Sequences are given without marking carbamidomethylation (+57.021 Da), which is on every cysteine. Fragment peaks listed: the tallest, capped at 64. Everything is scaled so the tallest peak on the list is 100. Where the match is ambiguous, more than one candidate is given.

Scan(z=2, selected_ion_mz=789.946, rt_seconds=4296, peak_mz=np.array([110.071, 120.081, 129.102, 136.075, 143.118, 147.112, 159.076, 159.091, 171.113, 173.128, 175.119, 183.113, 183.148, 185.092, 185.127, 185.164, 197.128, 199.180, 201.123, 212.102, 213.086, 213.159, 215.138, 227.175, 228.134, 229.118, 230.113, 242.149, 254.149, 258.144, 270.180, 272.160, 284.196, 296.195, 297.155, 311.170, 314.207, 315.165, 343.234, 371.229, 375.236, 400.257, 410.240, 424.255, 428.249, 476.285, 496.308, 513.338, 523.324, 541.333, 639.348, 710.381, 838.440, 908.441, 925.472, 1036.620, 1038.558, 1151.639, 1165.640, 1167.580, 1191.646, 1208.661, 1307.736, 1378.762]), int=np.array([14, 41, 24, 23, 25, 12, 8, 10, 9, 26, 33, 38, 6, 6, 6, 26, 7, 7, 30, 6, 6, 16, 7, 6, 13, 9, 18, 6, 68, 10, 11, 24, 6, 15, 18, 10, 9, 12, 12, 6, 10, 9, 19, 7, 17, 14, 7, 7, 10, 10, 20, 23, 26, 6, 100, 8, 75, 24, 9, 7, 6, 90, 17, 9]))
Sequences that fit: {"ISAVGLLSQAYTSLR": "99%"}
PTMs: none
Calculated mass: 1577.8777 Da
Bond coverage: 12 of 14
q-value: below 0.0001
Source protein: Phosphatase PP2A regulatory subunit A/Splicing factor 3B subunit 1-like HEAT repeat domain-containing protein (PHATRDRAFT_30334, B7GAI2)
Location: 171-185
Protein's organism: Phaeodactylum tricornutum
Neutral mass: 1577.877 Da
Identified fragments:
925.472 y8
1208.661 y11
1038.558 y9
254.149 b3-H2O
183.113 b2-H2O
175.119 y1
201.123 b2
173.128 a2
838.440 y7
143.118 internal AV-CO
272.160 b3
1151.639 y10
710.381 y6
136.075 imm. Y
639.348 y5
410.240 b5-H2O
1307.736 y12
428.249 b5
296.195 internal LLS-H2O
476.285 y4
228.134 internal AVG
315.165 internal SAVG
343.234 a4
270.180 internal VGL
258.144 internal SAV
541.333 b6
375.236 y3
523.324 b6-H2O
400.257 a5
314.207 internal LLS
171.113 internal AV
1378.762 y13
159.076 internal SA
513.338 a6
199.180 internal LL-CO
371.229 b4
284.196 internal GLL
908.441 y8-NH3
227.175 internal LL

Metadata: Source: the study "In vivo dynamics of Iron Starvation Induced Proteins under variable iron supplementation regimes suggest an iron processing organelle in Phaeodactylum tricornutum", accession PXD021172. Sample from Phaeodactylum tricornutum. Cells grown in Mf medium, then 3 days iron-deficient ± 1 µM Ga(III)-DFCH; sonication with digitonin, acetone precipitation, trypsin digestion, ZipTip desalting; nanoLC C18 50 cm, 2 h gradient, Q Exactive Plus, HCD Top20 DDA. Sample conditions: material: cells. Proteins were proteolysed with trypsin. For these measurements the instrument was Q Exactive Plus.